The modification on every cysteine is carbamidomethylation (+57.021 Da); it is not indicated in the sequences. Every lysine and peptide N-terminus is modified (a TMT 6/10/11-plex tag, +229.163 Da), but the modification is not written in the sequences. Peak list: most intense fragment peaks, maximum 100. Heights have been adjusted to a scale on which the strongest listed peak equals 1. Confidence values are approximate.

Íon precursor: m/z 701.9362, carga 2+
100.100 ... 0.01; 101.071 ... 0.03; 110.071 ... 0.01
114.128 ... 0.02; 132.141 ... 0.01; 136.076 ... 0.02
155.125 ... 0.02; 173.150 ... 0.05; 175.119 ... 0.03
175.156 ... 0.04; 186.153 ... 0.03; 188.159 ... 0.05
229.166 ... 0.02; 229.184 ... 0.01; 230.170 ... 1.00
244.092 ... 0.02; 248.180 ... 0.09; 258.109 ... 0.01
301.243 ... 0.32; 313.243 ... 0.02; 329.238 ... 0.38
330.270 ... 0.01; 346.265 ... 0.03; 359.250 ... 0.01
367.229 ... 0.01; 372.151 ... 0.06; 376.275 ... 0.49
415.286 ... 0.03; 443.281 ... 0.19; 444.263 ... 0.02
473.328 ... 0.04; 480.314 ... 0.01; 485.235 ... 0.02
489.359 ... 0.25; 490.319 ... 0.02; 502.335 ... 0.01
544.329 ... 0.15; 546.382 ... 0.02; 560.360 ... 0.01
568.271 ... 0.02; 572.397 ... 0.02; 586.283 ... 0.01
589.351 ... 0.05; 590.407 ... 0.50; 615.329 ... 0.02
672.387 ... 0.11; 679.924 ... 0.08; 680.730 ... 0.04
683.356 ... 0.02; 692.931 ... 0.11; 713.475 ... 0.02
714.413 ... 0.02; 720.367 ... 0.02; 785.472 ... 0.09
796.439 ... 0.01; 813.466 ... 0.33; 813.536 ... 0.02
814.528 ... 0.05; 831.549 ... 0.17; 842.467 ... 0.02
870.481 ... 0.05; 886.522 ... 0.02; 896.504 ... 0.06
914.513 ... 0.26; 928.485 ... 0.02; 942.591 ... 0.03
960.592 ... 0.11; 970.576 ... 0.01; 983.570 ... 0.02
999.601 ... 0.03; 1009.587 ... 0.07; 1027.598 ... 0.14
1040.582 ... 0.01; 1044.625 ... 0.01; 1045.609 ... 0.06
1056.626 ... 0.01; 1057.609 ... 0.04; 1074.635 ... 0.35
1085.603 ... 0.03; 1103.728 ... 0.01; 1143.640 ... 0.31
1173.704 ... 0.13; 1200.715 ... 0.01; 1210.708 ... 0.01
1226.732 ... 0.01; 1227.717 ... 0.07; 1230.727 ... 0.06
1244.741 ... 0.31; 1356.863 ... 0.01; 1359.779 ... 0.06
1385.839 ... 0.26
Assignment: VNEQITLK 0.99
Theoretical neutral mass: 1401.8597 Da
Error: -1.3 ppm
Bonds covered: 6 of 7
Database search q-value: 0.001
Measured neutral mass: 1401.858 Da
Residues whose order the peaks leave open: Q4-I5
Fragment annotation: 101.07 [Imm-Q] | 230.17 [tag ion] | 244.09 [internal-NE] | 258.11 [internal-EQ] | 301.24 [a1] | 329.24 [b1] | 359.25 [y1-NH3] | 372.15 [internal-NEQ] | 376.28 [y1] | 415.29 [a2] | 443.28 [b2] | 485.24 [internal-NEQI] | 489.36 [y2] | 544.33 [a3] | 572.40 [y3-H2O] | 590.41 [y3] | 683.36 [b4-NH3] | 692.93 [parent-H2O²⁺] | 785.47 [a5] | 796.44 [b5-NH3] | 813.47 [b5] | 813.54 [y5-H2O] | 814.53 [y5-NH3] | 831.55 [y5] | 886.52 [a6] | 896.50 [b6-H2O] | 914.51 [b6] | 960.59 [y6] | 999.60 [a7] | 1009.59 [b7-H2O] | 1027.60 [b7] | 1056.63 [y7-H2O] | 1057.61 [y7-NH3] | 1074.64 [y7]

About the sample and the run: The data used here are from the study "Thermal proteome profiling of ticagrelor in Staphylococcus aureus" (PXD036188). In terms of species, the sample is from Staphylococcus aureus. Sample details: tmt mix: ticagrelor doses and temperatures (2D thermal proteome profiling). Enzyme used for proteolysis: trypsin. The instrument in this experiment was Q Exactive.